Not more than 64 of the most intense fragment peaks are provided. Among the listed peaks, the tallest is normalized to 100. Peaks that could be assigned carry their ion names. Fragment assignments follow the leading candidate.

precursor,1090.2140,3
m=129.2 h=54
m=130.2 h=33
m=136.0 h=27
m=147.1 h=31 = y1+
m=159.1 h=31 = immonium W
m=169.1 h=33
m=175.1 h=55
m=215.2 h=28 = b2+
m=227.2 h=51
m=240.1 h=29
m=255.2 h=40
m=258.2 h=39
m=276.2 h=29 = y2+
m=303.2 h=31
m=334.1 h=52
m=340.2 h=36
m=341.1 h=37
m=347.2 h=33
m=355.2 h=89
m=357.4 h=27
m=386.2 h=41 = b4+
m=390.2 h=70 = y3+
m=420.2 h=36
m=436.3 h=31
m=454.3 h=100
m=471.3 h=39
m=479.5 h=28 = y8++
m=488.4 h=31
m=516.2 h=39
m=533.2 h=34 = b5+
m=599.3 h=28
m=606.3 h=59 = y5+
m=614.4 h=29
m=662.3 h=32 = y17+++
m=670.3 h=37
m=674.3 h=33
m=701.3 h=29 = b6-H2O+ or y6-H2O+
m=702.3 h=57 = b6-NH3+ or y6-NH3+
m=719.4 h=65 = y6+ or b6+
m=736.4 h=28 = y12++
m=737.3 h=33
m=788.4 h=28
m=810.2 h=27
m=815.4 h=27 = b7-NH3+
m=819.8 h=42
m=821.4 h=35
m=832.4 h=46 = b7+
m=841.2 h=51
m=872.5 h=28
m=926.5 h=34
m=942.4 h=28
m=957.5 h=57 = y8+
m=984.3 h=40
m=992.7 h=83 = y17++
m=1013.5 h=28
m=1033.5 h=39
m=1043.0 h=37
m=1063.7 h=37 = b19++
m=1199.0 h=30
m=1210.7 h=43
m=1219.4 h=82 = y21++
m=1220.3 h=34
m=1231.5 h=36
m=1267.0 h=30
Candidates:
1. LTGNFWLPEKVPVSNDIQSWHTLTDNEK: 0.90
Modifications: none; Molecular formula: C148H222N38O46; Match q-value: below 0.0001; Protein: Ribonucleoside-diphosphate reductase subunit beta (nrdF2, I7FIW0); Position in protein: 31-58; Protein's organism: Mycolicibacterium smegmatis; Precursor neutral mass: 3267.620 Da

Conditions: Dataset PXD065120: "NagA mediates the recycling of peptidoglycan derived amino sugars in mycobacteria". Taxon: Mycolicibacterium smegmatis. Conditions of this sample: material: whole cells; medium: Middlebrook 7H9; time: mid-exponential phase (OD600 0.8); genotype: nagA deletion mutant. The protein sample was treated with trypsin for digestion. Recorded on Orbitrap Fusion. Fragment m/z values are accurate only to about 0.5.